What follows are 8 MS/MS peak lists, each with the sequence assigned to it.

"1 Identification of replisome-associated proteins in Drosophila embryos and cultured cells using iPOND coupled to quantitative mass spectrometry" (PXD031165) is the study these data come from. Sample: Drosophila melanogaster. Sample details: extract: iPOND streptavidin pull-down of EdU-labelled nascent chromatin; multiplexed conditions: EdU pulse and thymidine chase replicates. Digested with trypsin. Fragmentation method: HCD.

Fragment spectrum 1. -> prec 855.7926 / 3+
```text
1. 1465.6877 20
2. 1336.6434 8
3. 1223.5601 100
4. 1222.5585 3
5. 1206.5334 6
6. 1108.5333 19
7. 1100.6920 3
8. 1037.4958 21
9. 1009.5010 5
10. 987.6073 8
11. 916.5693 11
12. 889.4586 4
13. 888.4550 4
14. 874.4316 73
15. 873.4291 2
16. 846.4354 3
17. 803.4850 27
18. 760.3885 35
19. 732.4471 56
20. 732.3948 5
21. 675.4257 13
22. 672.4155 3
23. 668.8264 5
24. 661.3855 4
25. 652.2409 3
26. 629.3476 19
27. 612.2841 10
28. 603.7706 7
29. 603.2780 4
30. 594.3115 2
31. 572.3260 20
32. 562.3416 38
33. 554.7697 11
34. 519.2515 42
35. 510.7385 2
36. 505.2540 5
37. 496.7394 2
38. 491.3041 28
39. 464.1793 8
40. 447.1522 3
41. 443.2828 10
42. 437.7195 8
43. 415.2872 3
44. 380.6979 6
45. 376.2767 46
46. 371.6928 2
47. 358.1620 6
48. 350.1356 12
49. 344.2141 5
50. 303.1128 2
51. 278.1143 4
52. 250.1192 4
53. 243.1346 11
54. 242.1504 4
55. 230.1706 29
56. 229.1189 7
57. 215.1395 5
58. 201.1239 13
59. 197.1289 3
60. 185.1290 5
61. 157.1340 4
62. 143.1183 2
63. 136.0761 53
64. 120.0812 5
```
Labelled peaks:
- y1+ +K(tmt), 376.28
- y2+ +D, 491.30
- y3+ +A, 562.34
- y4+ +L, 675.43
- y5+ +G, 732.45
- y6+ +A, 803.49
- y7+ +L, 916.57
- y8+ +A, 987.61
- y9+ +I, 1100.69
- b1+ +(tmt)-N, 344.21
- b2+ +V, 443.28
- b3+ +E, 572.33
- b4+ +G, 629.35
- b5+ +M, 760.39
- b6+ +N, 874.43
- b7+ +Y, 1037.50
- b8+ +A, 1108.53
- b9+ +D, 1223.56
- b10+ +I, 1336.64
- b11+ +E, 1465.69
- b9-NH3+, 1206.53
- a2+, 415.29
- a5+, 732.39
- a6+, 846.44
- a7+, 1009.50
- int(IA-CO), 157.13
- int(IA), 185.13
- int(VE-CO), 201.12
- int(IE-CO), 215.14
- int(VE), 229.12
- int(LAG), 242.15
- int(IE), 243.13
- int(NY-CO), 250.12
- int(NY), 278.11
- int(GMN), 303.11
- int(YAD), 350.14
- int(DIE), 358.16
- int(NYAD), 464.18
- immonium Y, 136.08
- intact tag, 230.17
Proposed sequence: (tmt)-NVEGMNYADIEIALAGLADK(tmt)
ID confidence: 99%
Mods: a TMT 6/10/11-plex tag on the N-terminus and a TMT 6/10/11-plex tag on K20 | Formula: C107[13C]8H187N25[15N]2O36S | Matched intensity: 84% | Measured neutral mass: 2564.356 Da

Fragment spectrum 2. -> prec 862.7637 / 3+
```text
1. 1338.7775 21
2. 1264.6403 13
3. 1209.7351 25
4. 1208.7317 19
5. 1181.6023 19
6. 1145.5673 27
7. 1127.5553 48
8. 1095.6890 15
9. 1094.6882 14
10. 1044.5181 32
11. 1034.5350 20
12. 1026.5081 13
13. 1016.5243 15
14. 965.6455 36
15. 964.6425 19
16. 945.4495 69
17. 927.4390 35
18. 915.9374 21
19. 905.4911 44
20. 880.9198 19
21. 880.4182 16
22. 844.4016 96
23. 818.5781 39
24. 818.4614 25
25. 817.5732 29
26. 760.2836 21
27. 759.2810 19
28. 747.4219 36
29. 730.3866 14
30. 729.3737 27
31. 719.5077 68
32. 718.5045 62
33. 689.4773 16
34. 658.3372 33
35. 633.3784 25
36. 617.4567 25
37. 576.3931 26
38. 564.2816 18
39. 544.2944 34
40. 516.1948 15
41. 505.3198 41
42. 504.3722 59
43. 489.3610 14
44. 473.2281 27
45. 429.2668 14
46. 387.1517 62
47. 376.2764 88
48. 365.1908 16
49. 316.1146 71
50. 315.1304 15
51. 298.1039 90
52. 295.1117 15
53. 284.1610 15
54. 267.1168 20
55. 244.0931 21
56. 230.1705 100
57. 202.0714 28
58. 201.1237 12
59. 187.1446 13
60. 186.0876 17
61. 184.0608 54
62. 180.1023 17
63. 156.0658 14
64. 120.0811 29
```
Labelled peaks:
- y1+ +K(tmt), 376.28
- y2+ +E, 505.32
- y3+ +Q, 633.38
- y4+ +N, 747.42
- y5+ +A, 818.46
- y6+ +S, 905.49
- y7+ +E, 1034.54
- y8+ +F, 1181.60
- b2+ +(tmt)-AQ, 429.27
- b3+ +D, 544.29
- b4+ +N, 658.34
- b5+ +A, 729.37
- b6+ +D, 844.40
- b7+ +T, 945.45
- b8+ +V, 1044.52
- b9+ +T, 1145.57
- y7-H2O+, 1016.52
- y9-CH4SO+, 1264.64
- b7-H2O+, 927.44
- b8-H2O+, 1026.51
- b9-H2O+, 1127.56
- immonium F, 120.08
- intact tag, 230.17
Proposed sequence: (tmt)-AQDNADTVTIM(ox)FESANQEK(tmt)
ID confidence: 99%
Mods: a TMT 6/10/11-plex tag on the N-terminus, oxidation on M11 and a TMT 6/10/11-plex tag on K19 | Formula: C103[13C]8H178N26[15N]2O40S | Matched intensity: 44% | Measured neutral mass: 2585.269 Da

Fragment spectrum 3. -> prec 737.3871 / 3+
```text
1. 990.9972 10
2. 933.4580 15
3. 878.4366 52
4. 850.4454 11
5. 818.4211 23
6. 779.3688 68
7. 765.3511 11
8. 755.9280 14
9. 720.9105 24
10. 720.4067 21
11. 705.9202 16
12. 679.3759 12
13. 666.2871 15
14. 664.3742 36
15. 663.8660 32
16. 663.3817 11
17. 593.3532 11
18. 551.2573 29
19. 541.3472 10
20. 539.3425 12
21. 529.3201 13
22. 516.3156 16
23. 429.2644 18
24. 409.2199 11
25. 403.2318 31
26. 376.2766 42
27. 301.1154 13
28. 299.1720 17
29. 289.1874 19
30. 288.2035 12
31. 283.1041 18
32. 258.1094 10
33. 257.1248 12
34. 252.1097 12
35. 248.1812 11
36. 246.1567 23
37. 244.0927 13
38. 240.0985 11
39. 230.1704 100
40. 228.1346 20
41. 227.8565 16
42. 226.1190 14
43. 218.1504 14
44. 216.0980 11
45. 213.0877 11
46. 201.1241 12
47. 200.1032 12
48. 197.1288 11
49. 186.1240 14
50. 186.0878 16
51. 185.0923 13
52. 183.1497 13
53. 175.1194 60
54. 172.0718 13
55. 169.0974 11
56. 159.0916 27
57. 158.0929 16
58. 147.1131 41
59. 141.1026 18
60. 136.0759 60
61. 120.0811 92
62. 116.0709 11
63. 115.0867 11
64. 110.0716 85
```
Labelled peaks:
- y1+ +R, 175.12
- y2+ +A, 246.16
- b3+ +(tmt)-YLS, 593.35
- b7++, 679.38
- b9++ +YD, 818.42
- y1-NH3+, 158.09
- immonium Y, 136.08
- intact tag, 230.17
Proposed sequence: (tmt)-YLSEK(tmt)YDYDVTEAR
ID confidence: 90%
Mods: a TMT 6/10/11-plex tag on the N-terminus and a TMT 6/10/11-plex tag on K5 | Formula: C94[13C]8H154N20[15N]2O32 | Matched intensity: 21% | Measured neutral mass: 2209.139 Da

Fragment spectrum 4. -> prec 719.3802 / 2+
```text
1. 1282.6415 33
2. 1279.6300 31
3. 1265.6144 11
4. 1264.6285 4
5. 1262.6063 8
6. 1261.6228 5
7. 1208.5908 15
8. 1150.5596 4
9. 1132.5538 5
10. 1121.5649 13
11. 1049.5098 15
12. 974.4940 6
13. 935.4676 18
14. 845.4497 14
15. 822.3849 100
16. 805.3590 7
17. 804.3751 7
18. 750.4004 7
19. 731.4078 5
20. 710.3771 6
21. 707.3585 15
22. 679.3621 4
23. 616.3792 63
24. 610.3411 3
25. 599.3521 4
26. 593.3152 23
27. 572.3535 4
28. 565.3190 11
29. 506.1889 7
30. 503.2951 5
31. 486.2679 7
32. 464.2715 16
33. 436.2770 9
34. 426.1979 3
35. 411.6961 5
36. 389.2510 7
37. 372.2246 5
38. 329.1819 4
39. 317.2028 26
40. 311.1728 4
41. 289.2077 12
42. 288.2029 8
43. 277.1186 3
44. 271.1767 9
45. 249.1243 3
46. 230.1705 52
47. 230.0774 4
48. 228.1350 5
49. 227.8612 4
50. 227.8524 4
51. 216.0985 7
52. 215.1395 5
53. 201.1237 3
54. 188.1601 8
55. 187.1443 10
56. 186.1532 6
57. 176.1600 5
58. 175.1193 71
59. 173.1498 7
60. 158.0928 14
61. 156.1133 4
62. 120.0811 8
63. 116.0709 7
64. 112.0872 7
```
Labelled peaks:
- y1+ +R, 175.12
- y2+ +L, 288.20
- y3+ +T, 389.25
- y4+ +N, 503.30
- y5+ +L, 616.38
- y6+ +D, 731.41
- y7+ +N, 845.45
- y8+ +E, 974.49
- y9+ +F, 1121.56
- b1+ +(tmt)-S, 317.20
- b2+ +F, 464.27
- b3+ +E, 593.32
- b4+ +N, 707.36
- b5+ +D, 822.38
- b6+ +L, 935.47
- b7+ +N, 1049.51
- b8+ +T, 1150.56
- y1-NH3+, 158.09
- y2-NH3+, 271.18
- y3-NH3+, 372.22
- y4-NH3+, 486.27
- y5-NH3+, 599.35
- b5-H2O+, 804.38
- b5-NH3+, 805.36
- b8-H2O+, 1132.55
- a1+, 289.21
- a2+, 436.28
- a3+, 565.32
- a4+, 679.36
- p-H2O++, 710.38
- int(TL-CO), 187.14
- int(TL), 215.14
- int(NT), 216.10
- int(LN), 228.14
- int(ND), 230.08
- int(FE-CO), 249.12
- int(FE), 277.12
- int(LNT-H2O), 311.17
- int(LNT), 329.18
- int(FEND), 506.19
- immonium R-NH3, 112.09
- immonium F, 120.08
- intact tag, 230.17
Proposed sequence: (tmt)-SFENDLNTLR
ID confidence: 99%
Mods: a TMT 6/10/11-plex tag on the N-terminus | Formula: C59[13C]4H101N16[15N]O21 | Matched intensity: 78% | Measured neutral mass: 1436.746 Da

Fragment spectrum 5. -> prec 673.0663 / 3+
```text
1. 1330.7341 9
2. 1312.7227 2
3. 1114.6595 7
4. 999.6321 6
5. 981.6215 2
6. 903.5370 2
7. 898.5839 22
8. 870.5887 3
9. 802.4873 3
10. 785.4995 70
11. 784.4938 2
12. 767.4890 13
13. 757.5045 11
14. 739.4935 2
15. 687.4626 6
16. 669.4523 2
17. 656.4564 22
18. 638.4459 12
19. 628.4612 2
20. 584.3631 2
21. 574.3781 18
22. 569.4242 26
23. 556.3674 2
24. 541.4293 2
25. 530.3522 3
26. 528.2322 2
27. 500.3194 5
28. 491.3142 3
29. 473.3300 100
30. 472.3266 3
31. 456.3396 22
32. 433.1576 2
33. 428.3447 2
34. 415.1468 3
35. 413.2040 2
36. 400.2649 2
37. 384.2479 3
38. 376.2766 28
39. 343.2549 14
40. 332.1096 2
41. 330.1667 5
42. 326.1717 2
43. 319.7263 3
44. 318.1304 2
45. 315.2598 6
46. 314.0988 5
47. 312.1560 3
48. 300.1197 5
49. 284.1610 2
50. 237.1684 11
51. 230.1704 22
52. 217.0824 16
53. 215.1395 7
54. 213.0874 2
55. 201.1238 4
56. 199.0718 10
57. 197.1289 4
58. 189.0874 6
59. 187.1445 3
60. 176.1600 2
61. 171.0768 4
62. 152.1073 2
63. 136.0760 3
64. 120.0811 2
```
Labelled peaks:
- y1+ +K(tmt), 376.28
- y2+ +P, 473.33
- y2++, 237.17
- y3+ +T, 574.38
- y4+ +L, 687.46
- y5+ +D, 802.49
- y6+ +T, 903.54
- b1+ +(tmt)-I, 343.25
- b2+ +L, 456.34
- b3+ +L, 569.42
- b4+ +S, 656.46
- b5+ +E, 785.50
- b6+ +L, 898.58
- b7+ +T, 999.63
- b8+ +D, 1114.66
- b10+ +TD, 1330.73
- y3-H2O+, 556.37
- y4-H2O+, 669.45
- b4-H2O+, 638.45
- b5-H2O+, 767.49
- b7-H2O+, 981.62
- b10-H2O+, 1312.72
- a1+, 315.26
- a2+, 428.34
- a3+, 541.43
- a4+, 628.46
- a5+, 757.50
- a6+, 870.59
- int(LT-CO), 187.14
- int(SE-CO), 189.09
- int(LT-H2O), 197.13
- int(SE-H2O), 199.07
- int(LS), 201.12
- int(LT), 215.14
- int(SE), 217.08
- int(TDT-H2O), 300.12
- int(LSE-H2O), 312.16
- int(DTD-H2O), 314.10
- int(TDT), 318.13
- int(LSE), 330.17
- int(DTD), 332.11
- int(TDTD), 433.16
- intact tag, 230.17
Proposed sequence: (tmt)-ILLSELTDTDLTPK(tmt)
ID confidence: 99%
Mods: a TMT 6/10/11-plex tag on the N-terminus and a TMT 6/10/11-plex tag on K14 | Formula: C85[13C]8H159N17[15N]2O29 | Matched intensity: 91% | Measured neutral mass: 2016.177 Da

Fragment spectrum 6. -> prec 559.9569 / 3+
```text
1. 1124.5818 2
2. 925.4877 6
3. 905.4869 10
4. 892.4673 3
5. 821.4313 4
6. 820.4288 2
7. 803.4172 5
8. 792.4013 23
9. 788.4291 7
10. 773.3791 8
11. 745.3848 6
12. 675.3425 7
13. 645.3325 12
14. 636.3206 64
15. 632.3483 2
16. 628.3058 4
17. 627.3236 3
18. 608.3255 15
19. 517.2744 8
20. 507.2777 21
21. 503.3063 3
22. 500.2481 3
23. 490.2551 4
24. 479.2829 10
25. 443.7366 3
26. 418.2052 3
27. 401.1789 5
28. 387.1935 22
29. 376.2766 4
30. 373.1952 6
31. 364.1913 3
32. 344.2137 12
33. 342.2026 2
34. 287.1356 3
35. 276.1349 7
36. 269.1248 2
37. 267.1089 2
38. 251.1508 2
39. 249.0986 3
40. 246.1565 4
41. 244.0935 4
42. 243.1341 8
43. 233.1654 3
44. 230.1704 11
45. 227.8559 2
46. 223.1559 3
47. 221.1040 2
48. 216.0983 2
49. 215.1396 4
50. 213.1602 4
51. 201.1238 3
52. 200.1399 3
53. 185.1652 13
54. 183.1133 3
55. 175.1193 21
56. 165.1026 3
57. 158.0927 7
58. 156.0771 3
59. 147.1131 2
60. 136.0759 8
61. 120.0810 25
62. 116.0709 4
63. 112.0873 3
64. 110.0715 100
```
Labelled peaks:
- y1+ +R, 175.12
- y3+ +NE, 418.21
- y4+ +V, 517.27
- y5+ +Q, 645.33
- y6+ +F, 792.40
- y7+ +L, 905.49
- b1+ +(tmt)-N, 344.21
- b2+ +Y, 507.28
- b3+ +E, 636.32
- b4+ +H, 773.38
- b4++, 387.19
- b5++ +L, 443.74
- y1-NH3+, 158.09
- y2-NH3+, 287.14
- y3-NH3+, 401.18
- y4-NH3+, 500.25
- y5-H2O+, 627.32
- y5-NH3+, 628.31
- b2-NH3+, 490.26
- a2+, 479.28
- a3+, 608.33
- a4+, 745.38
- int(NE-CO), 216.10
- int(HL-CO), 223.16
- int(NE), 244.09
- int(EH-H2O), 249.10
- int(HL), 251.15
- int(EH), 267.11
- int(FQ), 276.13
- immonium H, 110.07
- immonium R-NH3, 112.09
- immonium F, 120.08
- immonium Y, 136.08
- intact tag, 230.17
Proposed sequence: (tmt)-NYEHLFQVNER
ID confidence: 99%
Mods: a TMT 6/10/11-plex tag on the N-terminus | Formula: C72[13C]4H113N20[15N]O22 | Matched intensity: 79% | Measured neutral mass: 1676.849 Da

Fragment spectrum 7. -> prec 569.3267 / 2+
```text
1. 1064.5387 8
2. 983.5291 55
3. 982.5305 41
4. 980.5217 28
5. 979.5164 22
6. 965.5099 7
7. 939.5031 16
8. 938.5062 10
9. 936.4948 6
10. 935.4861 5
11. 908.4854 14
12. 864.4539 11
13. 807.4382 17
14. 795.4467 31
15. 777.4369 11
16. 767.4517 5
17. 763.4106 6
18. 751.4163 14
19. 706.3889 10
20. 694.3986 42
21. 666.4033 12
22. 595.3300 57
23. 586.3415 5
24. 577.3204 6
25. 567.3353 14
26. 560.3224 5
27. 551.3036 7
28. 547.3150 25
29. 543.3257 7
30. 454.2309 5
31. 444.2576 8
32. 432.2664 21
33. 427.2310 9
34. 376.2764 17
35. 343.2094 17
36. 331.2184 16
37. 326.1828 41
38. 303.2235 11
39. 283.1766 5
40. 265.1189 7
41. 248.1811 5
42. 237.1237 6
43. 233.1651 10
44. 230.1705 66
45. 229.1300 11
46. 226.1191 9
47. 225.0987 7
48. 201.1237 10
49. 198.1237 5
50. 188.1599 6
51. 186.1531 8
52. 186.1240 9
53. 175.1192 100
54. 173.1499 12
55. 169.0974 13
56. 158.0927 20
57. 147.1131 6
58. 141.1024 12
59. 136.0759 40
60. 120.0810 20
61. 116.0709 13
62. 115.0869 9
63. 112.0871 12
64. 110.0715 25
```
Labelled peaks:
- y1+ +R, 175.12
- y3+ +PA, 343.21
- y4+ +T, 444.26
- y5+ +V, 543.33
- y6+ +Y, 706.39
- y7+ +T, 807.44
- b1+ +(tmt)-T, 331.22
- b2+ +T, 432.27
- b3+ +Y, 595.33
- b4+ +V, 694.40
- b5+ +T, 795.45
- y1-NH3+, 158.09
- y2-NH3+, 229.13
- y3-NH3+, 326.18
- y4-NH3+, 427.23
- b3-H2O+, 577.32
- b5-H2O+, 777.44
- a1+, 303.22
- a3+, 567.34
- a4+, 666.40
- a5+, 767.45
- p-H2O++, 560.32
- int(PA-CO), 141.10
- int(PA), 169.10
- int(VT), 201.12
- int(TY-CO), 237.12
- int(TY), 265.12
- immonium R-NH3, 112.09
- immonium Y, 136.08
- intact tag, 230.17
Proposed sequence: (tmt)-TTYVTPAR
ID confidence: 99%
Mods: a TMT 6/10/11-plex tag on the N-terminus | Formula: C48[13C]4H85N12[15N]O15 | Matched intensity: 58% | Measured neutral mass: 1136.639 Da

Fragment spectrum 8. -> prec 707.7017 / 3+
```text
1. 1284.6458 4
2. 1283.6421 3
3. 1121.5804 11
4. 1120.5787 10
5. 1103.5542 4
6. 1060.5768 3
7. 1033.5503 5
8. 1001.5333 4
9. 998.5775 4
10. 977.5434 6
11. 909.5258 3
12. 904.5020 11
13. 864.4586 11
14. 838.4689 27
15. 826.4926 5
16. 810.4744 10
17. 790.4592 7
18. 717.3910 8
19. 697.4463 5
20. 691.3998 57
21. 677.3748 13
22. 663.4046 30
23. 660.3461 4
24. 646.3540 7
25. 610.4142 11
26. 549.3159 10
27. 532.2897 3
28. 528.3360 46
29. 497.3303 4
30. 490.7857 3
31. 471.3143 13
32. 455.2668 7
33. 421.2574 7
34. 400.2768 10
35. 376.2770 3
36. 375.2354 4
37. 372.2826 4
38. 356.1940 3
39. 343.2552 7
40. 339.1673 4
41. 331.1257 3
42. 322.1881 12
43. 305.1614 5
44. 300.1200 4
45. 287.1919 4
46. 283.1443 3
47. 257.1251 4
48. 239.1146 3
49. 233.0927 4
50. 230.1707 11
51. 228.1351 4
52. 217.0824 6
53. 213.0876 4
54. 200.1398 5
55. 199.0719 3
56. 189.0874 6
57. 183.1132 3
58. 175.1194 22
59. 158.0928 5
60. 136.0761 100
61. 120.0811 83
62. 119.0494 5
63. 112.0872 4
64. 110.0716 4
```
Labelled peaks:
- y1+ +R, 175.12
- y2+ +F, 322.19
- y3+ +V, 421.26
- y4+ +Q, 549.32
- y5+ +Q, 677.37
- y6+ +L, 790.46
- y7+ +N, 904.50
- y8+ +E, 1033.55
- y9+ +S, 1120.58
- y10+ +Y, 1283.64
- b1+ +(tmt)-G, 287.19
- b2+ +L, 400.28
- b3+ +A, 471.31
- b4+ +G, 528.34
- b5+ +Y, 691.40
- b6+ +F, 838.47
- b7+ +Y, 1001.53
- y1-NH3+, 158.09
- y2-NH3+, 305.16
- y4-NH3+, 532.29
- y5-NH3+, 660.35
- y9-NH3+, 1103.55
- a2+, 372.28
- a5+, 663.40
- a6+, 810.47
- int(SE-CO), 189.09
- int(SE-H2O), 199.07
- int(NL-CO), 200.14
- int(SE), 217.08
- int(NL), 228.14
- int(QQ), 257.13
- int(SEN), 331.13
- int(NLQ), 356.19
- immonium R-NH3, 112.09
- immonium F, 120.08
- immonium Y, 136.08
- intact tag, 230.17
- y9+ M+1, 1121.58
Proposed sequence: (tmt)-GLAGYFYSENLQQVFR
ID confidence: 99%
Mods: a TMT 6/10/11-plex tag on the N-terminus | Formula: C96[13C]4H146N23[15N]O27 | Matched intensity: 81% | Measured neutral mass: 2120.083 Da